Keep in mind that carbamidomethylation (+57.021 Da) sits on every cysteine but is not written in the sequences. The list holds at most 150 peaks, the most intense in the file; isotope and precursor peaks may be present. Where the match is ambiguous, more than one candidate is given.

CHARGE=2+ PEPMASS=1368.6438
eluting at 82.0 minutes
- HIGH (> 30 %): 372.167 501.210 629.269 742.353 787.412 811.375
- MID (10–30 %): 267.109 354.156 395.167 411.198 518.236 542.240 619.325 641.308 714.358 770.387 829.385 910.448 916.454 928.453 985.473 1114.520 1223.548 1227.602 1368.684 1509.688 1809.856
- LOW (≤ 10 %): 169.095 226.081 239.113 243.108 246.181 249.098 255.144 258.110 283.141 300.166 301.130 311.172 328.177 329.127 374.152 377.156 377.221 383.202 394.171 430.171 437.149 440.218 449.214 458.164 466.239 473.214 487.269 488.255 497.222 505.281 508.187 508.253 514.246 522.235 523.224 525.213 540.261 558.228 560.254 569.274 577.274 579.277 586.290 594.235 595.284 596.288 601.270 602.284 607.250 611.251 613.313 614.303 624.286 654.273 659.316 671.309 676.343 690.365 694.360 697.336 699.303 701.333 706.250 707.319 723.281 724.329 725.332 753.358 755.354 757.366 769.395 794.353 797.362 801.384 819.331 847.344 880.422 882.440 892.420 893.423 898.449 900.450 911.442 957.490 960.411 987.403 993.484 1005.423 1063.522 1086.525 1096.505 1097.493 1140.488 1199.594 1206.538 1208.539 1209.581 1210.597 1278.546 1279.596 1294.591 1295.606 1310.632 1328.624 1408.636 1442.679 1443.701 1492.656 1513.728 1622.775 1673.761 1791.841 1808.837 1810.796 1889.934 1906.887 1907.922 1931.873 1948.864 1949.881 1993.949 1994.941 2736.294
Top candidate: AYHEQLSVGEITNACFEPANQMVK
Match probability: 0.99
Chemical formula: C118H182N32O39S2
Precursor error: +1.7 ppm
Intensity explained: 77%
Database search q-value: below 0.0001
Source protein: Tubulin alpha chain (g.28695, A0A1B6G7P2)
Order not fixed by the main ion series: A1-H3, V23-K24
Peak labels: 787.41 y7+, 629.27 b5+, 372.17 b3+, 742.35 b6+, 501.21 b4+, 811.38 b7-H2O+, 1114.52 b10+, 411.20 PANQ internal, 829.39 b7+, 910.45 b8-H2O+, 354.16 b3-H2O+, 542.24 PANQM internal, 770.39 y7-NH3+, 267.11 HE internal, 1223.55 y10+, 1509.69 y13+, 619.33 y5+, 395.17 HEQ internal, 928.45 b8+, 916.45 y8+, 641.31 PANQMV internal, 1227.60 b11+, 1809.86 y16+ isotope, 714.36 a6+, 985.47 b9+, 1063.52 y9+, 1513.73 b14+, 377.16 HEQ-H2O internal, 283.14 PAN internal, 1808.84 y16+, 473.21 a4+, 2736.29 parent+, 1622.78 y14+, 1408.64 y12+, 243.11 NQ internal, 377.22 y3+, 601.27 a5+, 488.26 y4-NH3+, 898.45 y8-H2O+, 1994.94 y18+, 505.28 y4+, 1294.59 y11+, 374.15 NQM internal, 1673.76 b15+, 430.17 YHE internal, 508.25 HEQL internal, 487.27 y4-H2O+, 437.15 CFE internal, 1442.68 b13+, 249.10 HE-H2O internal, 690.37 y6+, 301.13 YH internal, 246.18 y2+, 1086.53 a10+, 508.19 ACFE internal, 611.25 b5-H2O+, 1206.54 y10-NH3+, 757.37 b14++, 558.23 YHEQ internal, 1492.66 y13-NH3+, 801.38 a7+, 239.11 HE-CO internal, 1096.51 b10-H2O+, 1310.63 b12-H2O+, 1931.87 b17-H2O+, 1907.92 y17+, 1097.49 b10-NH3+, 1209.58 b11-H2O+, 755.35 y13++, 258.11 EQ internal

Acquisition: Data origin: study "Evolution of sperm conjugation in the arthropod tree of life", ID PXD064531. The sample: organism: Cuerna striata; material: spermatostyles (pooled from several males); extract: SDS-PAGE gel slice, in-gel tryptic digest; fraction: gel slice 3. Peptides were generated by digestion with trypsin. Source instrument: Orbitrap Fusion Lumos.